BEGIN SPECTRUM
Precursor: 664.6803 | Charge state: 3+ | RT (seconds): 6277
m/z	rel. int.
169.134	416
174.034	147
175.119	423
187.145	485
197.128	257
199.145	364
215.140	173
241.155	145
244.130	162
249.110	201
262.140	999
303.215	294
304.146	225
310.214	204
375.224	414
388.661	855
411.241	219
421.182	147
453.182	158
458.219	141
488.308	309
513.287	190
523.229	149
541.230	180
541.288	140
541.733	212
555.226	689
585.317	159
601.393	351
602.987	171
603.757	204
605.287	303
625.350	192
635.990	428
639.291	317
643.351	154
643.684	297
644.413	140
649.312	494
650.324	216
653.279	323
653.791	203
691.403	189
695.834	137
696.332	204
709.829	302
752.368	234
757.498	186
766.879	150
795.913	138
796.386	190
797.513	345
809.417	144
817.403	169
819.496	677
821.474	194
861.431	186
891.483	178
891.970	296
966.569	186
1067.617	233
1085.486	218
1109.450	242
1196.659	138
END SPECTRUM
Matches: no confident match
Neutral mass: 1991.019 Da

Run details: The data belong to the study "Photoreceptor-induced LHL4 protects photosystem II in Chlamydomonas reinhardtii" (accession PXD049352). Source species: Chlamydomonas reinhardtii. Peptides were generated by digestion with trypsin. The instrument was Orbitrap Exploris 480.